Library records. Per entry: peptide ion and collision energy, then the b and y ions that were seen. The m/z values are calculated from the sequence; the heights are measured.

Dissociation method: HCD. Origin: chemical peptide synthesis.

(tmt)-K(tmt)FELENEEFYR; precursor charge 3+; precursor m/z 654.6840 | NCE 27
mz 175.119 intens 35 (y1)
mz 294.218 intens 21 (b1(2+))
mz 338.182 intens 6 (y2)
mz 367.752 intens 12 (b2(2+))
mz 432.273 intens 63 (b3(2+))
mz 485.251 intens 32 (y3)
mz 488.815 intens 23 (b4(2+))
mz 553.337 intens 41 (b5(2+))
mz 587.428 intens 4 (b1)
mz 610.358 intens 18 (b6(2+))
mz 614.293 intens 21 (y4)
mz 674.879 intens 55 (b7(2+))
mz 739.401 intens 100 (b8(2+))
mz 743.336 intens 6 (y5)
mz 812.935 intens 49 (b9(2+))
mz 857.379 intens 16 (y6)
mz 863.539 intens 4 (b3)
mz 894.466 intens 15 (b10(2+))
mz 986.421 intens 10 (y7)
mz 1099.505 intens 13 (y8)
mz 1228.548 intens 4 (y9)
mz 1375.616 intens 5 (y10)

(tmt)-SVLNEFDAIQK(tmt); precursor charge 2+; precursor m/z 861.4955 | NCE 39
mz 317.202 intens 88 (b1)
mz 376.276 intens 75 (y1)
mz 416.271 intens 100 (b2)
mz 504.334 intens 84 (y2)
mz 529.355 intens 62 (b3)
mz 617.418 intens 30 (y3)
mz 643.398 intens 45 (b4)
mz 688.456 intens 82 (y4)
mz 772.440 intens 50 (b5)
mz 803.482 intens 25 (y5)
mz 919.509 intens 17 (b6)
mz 950.551 intens 30 (y6)
mz 1034.536 intens 94 (b7)
mz 1079.593 intens 16 (y7)
mz 1105.573 intens 47 (b8)
mz 1193.636 intens 24 (y8)
mz 1218.657 intens 25 (b9)
mz 1306.720 intens 20 (y9)
mz 1346.715 intens 9 (b10)
mz 1405.789 intens 7 (y10)

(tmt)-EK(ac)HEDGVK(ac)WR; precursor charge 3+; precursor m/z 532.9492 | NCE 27
mz 175.119 intens 18 (y1)
mz 333.692 intens 100 (b3(2+))
mz 359.213 intens 28 (b1)
mz 361.198 intens 25 (y2)
mz 398.214 intens 85 (b4(2+))
mz 455.727 intens 80 (b5(2+))
mz 484.238 intens 31 (b6(2+))
mz 529.318 intens 39 (b2)
mz 531.304 intens 55 (y3)
mz 534.765 intens 12 (y8(2+))
mz 618.825 intens 8 (b8(2+))
mz 619.817 intens 26 (y9(2+))
mz 630.372 intens 9 (y4)
mz 666.377 intens 32 (b3)
mz 687.394 intens 59 (y5)
mz 802.421 intens 53 (y6)
mz 931.463 intens 30 (y7)

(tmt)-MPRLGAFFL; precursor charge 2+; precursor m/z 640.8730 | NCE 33
mz 132.102 intens 8 (y1)
mz 279.170 intens 61 (y2)
mz 361.211 intens 73 (b1)
mz 364.228 intens 4 (b4(2+))
mz 392.739 intens 6 (b5(2+))
mz 428.257 intens 14 (b6(2+))
mz 501.791 intens 47 (b7(2+))
mz 575.326 intens 100 (b8(2+))
mz 614.365 intens 4 (b3)
mz 855.507 intens 6 (b6)
mz 920.535 intens 78 (y8)
mz 1002.576 intens 20 (b7)

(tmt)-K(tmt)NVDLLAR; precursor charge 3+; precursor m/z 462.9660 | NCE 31
mz 175.119 intens 42 (y1)
mz 246.156 intens 2 (y2)
mz 294.218 intens 10 (b1(2+))
mz 351.239 intens 9 (b2(2+))
mz 359.240 intens 2 (y3)
mz 400.773 intens 8 (b3(2+))
mz 458.287 intens 100 (b4(2+))
mz 472.324 intens 40 (y4)
mz 514.829 intens 53 (b5(2+))
mz 571.371 intens 50 (b6(2+))
mz 587.351 intens 9 (y5)
mz 606.889 intens 30 (b7(2+))
mz 686.420 intens 5 (y6)
mz 800.462 intens 9 (y7)
mz 915.566 intens 1 (b4)
mz 1028.651 intens 2 (b5)